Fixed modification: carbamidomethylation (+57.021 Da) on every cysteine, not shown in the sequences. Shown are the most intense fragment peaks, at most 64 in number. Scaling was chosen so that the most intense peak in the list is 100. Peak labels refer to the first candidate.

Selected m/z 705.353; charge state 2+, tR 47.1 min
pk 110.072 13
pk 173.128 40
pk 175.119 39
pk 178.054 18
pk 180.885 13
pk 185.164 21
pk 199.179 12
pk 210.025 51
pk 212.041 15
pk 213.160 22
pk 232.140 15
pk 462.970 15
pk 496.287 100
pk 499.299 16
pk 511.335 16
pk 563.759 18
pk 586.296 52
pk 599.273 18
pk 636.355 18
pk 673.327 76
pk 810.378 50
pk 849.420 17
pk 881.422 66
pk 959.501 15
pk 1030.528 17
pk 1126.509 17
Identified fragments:
- 175.12: y1 +R
- 232.14: y2 +G
- 586.30: y5 +PQE
- 673.33: y6 +S
- 810.38: y7 +H
- 881.42: y8 +A
- 1126.51: y10 +NM
- 563.76: y10^2
- 599.27: y11^2 +A
- 213.16: b2 +VL
- 185.16: a2
- 110.07: Imm-H
Match: VLANMAHSPQEGR, 0.99
Modifications: none
Calculated monoisotopic mass: 1408.6881 Da
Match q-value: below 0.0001
Organism: Pseudomonas aeruginosa
Measured neutral mass: 1408.691 Da

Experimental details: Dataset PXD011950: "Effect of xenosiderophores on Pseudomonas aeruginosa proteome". Species sampled: Pseudomonas aeruginosa PAO1. Experimental condition: strain: PAO1; material: cell lysate; medium: iron-starvation medium. The peptides result from digestion with trypsin. MS used: Q Exactive.